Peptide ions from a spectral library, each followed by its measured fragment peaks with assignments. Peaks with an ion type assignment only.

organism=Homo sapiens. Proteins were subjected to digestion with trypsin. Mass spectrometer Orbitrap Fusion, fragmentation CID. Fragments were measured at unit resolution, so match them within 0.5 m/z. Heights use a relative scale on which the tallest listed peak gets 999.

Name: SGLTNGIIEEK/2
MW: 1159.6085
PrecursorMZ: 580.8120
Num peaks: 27
258.15 229 b3
276.13 111 y2
341.20 91 b4-H2O
359.14 169 b4
387.18 98 y3-H2O
405.26 213 y3
406.19 43 y3 M+1
455.27 69 b5-H2O
513.25 121 b6-NH3
514.18 49 b6-NH3 M+1
518.32 264 y4
572.16 523 prec-H2O++
626.40 108 b7-NH3
627.32 55 b7-NH3 M+1
631.50 71 y5
643.48 62 b7
688.45 399 y6
756.40 47 b8
784.36 51 y7-H2O
785.47 62 y7-NH3
802.52 668 y7
803.51 442 y7 M+1
886.53 113 y8-NH3
903.52 999 y8
996.58 45 b10-H2O
1016.63 64 y9
1017.67 49 y9 M+1
Confidence in the match: 99%

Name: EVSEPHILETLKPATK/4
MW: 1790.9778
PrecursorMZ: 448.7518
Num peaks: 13
129.13 29 y1-H2O
130.11 36 y1-NH3
201.08 65 a2
211.17 38 b2-H2O
416.31 145 y4
522.38 999 y14+++
544.42 53 y5
557.58 179 y10++
626.04 105 y11++
657.53 42 y6
674.65 564 y12++
887.56 37 y8
1000.70 35 y9
Confidence in the match: 99%

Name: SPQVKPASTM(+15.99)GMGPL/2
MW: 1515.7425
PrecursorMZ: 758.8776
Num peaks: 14
229.19 999 y2
286.17 627 y3
313.16 157 b3
384.33 144 a4
412.27 476 b4
540.35 234 b5
616.53 156 b12++
708.52 231 b7
878.42 175 b9-H2O
977.52 560 y10
1043.62 220 b10
1105.57 253 y11
1231.69 422 b12
1288.73 472 b13
Confidence in the match: 85%
Not ruled out: SPQVKPASTMGM(+15.99)GPL (prob. 10%)

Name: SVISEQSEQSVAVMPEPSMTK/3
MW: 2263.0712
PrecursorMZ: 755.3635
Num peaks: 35
159.08 68 a2
187.06 80 b2
300.21 70 b3
387.24 36 b4
395.40 170 y7++
460.92 97 y8++
529.56 95 b10-H2O++
563.28 230 y5
564.30 95 y5 M+1
578.89 215 b11-H2O++
587.97 101 b11++
614.49 41 b12-H2O++
623.58 200 b12++
644.34 51 b6
771.36 37 y7-H2O
789.45 999 y7
790.42 556 y7 M+1
860.37 39 b8
920.49 319 y8
921.45 188 y8 M+1
970.50 37 b9-H2O
988.40 51 b9
1019.55 211 y9
1020.48 162 y9 M+1
1057.48 156 b10-H2O
1058.51 81 b10-H2O M+1
1059.51 85 b20++
1075.53 110 b10
1076.56 63 b10 M+1
1090.53 218 y10
1156.65 36 b11-H2O
1157.63 44 b11-NH3
1227.67 59 b12-H2O
1245.65 115 b12
1246.64 105 b12 M+1
Confidence in the match: 99%

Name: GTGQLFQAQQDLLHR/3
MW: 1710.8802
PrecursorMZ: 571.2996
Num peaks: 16
159.03 112 b2
312.13 164 y2
327.13 94 b4-NH3 or y5++
538.22 232 y4
554.69 274 y9++
628.46 651 y10++
653.30 266 y5
685.17 999 y11++
749.19 171 y12++
769.68 312 b14++
777.64 652 y13++
781.46 223 y6
803.30 153 b8
909.52 221 y7
980.52 390 y8
981.61 126 y8 M+1
Confidence in the match: 99%